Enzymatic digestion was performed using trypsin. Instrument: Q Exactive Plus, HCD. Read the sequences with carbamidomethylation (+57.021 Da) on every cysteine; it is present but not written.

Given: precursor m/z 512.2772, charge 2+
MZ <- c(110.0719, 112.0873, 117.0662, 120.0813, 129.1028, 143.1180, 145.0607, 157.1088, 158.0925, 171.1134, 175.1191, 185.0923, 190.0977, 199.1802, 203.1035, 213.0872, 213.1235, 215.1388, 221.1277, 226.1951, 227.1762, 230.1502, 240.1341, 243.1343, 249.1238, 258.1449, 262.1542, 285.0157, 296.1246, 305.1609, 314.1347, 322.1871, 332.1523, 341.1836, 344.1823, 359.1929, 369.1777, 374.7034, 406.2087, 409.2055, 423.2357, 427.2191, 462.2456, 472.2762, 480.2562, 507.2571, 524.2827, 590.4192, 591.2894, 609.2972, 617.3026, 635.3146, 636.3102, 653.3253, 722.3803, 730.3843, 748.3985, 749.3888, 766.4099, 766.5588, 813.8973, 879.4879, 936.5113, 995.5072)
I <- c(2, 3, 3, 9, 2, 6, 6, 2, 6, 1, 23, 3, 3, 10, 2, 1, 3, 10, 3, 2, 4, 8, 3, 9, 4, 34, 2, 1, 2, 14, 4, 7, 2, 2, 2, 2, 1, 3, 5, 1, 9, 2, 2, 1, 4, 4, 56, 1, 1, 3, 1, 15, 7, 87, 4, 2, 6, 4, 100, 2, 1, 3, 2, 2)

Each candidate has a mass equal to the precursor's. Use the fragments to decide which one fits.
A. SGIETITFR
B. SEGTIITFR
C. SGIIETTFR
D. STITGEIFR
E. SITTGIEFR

Best fit: C
Compare the matched b and y ions: 8 for A, 4 for B, 10 for C, 4 for D and 4 for E.

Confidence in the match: high
Interpreted peaks: 175.1191 y1 | 322.1871 y2 | 423.2357 y3 | 524.2827 y4 | 653.3253 y5 | 766.4099 y6 | 879.4879 y7 | 936.5113 y8 | 145.0607 b2 | 258.1449 b3 | 157.1088 y1-H2O | 158.0925 y1-NH3 | 305.1609 y2-NH3 | 406.2087 y3-NH3 | 507.2571 y4-NH3 | 635.3146 y5-H2O | 748.3985 y6-H2O | 749.3888 y6-NH3 | 374.7034 y6-H2O++ | 240.1341 b3-H2O | 117.0662 a2 | 230.1502 a3 | 143.1180 internal GI-CO | 171.1134 internal GI | 185.0923 internal TT-H2O | 199.1802 internal II-CO | 203.1035 internal TT | 215.1388 internal IE-CO | 221.1277 internal TF-CO | 227.1762 internal II | 243.1343 internal IE | 249.1238 internal TF | 344.1823 internal IET | 112.0873 imm(R-NH3) | 120.0813 imm(F)